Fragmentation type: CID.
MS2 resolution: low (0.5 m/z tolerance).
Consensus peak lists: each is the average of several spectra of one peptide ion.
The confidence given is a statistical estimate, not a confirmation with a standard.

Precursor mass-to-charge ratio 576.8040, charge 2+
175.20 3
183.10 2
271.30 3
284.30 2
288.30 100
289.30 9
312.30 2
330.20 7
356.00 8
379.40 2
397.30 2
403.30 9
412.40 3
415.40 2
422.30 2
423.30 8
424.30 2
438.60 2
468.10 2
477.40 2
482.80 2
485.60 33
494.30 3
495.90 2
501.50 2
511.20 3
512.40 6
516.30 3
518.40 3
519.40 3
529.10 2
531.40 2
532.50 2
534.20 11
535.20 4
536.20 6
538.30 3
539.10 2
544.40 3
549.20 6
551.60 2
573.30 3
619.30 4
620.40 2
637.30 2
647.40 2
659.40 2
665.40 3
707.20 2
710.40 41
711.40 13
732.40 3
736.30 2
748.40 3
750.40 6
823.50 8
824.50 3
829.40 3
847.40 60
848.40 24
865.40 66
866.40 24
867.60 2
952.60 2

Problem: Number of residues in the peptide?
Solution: It contains 10 residues.

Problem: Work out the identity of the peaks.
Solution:
175.20: y1
288.30: y2
403.30: y3
516.30: y4
573.30: y5
710.40: y6
823.50: y7
412.40: y7^2
512.40: y9^2
330.20: b3
637.30: b6
750.40: b7
865.40: b8
183.10: b2-H2O
619.30: b6-H2O
732.40: b7-H2O
847.40: b8-H2O
620.40: b6-H2O 13C
711.40: y6 13C
824.50: y7 13C
848.40: b8-H2O 13C
866.40: b8 13C

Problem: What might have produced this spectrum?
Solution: {"EAEIHGIDLR": "99%"}

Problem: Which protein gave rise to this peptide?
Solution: Phosphoenolpyruvate-dependent phosphotransferase system (ptsP, P37177), residues 657 to 666.

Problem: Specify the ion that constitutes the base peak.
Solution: The ion at m/z 288.30 is y2, corresponding to the last 2 residues (LR), charge 1+.

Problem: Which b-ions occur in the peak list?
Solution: b3, b6, b7 and b8.